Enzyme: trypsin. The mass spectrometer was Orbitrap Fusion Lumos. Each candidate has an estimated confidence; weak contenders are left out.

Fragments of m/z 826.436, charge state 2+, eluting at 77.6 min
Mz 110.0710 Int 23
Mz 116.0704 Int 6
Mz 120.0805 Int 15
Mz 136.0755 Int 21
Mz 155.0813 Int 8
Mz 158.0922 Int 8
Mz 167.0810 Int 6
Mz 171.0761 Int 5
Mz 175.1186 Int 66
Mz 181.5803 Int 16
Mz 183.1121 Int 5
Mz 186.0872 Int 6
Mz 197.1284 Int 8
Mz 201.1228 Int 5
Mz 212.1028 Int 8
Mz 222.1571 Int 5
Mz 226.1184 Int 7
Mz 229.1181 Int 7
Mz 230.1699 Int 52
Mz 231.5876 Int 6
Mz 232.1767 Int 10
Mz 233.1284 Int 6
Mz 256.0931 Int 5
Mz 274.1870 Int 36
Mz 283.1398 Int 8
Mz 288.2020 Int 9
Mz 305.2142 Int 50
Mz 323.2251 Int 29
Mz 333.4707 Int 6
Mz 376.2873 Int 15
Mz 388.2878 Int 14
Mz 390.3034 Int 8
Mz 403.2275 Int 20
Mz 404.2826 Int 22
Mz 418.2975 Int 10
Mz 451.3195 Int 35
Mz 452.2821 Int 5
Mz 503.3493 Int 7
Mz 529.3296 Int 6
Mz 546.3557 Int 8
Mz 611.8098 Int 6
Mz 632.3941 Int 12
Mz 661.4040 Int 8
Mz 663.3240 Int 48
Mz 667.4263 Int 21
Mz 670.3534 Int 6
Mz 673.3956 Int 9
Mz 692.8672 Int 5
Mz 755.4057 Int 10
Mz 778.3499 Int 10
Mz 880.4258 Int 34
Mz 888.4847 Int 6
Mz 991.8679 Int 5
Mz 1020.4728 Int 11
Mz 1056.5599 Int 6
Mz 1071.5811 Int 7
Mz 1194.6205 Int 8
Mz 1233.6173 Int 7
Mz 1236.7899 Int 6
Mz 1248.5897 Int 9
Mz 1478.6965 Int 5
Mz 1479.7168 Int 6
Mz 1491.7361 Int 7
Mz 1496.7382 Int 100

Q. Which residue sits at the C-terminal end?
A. That is arginine (R).

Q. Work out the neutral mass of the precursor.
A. Taking the proton mass 1.00728 off the m/z and then multiplying by 2 gives 1650.857 Da.

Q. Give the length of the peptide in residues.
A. Its length is 11 residues.

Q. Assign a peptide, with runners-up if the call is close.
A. [+304.2071]-VVELEDC[+57.0215]VTQR
ID confidence: almost certain
Other possibilities: none close

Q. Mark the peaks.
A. y1-NH3 (158.0922); y1 (175.1186); whole tag (305.2142); a1 (376.2873); b1 (404.2826); b2 (503.3493); b3 (632.3941); y5 (663.3240); y6 (778.3499); y8 (1020.4728); y10 (1248.5897)

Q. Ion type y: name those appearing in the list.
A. y1, y5, y6, y8 and y10.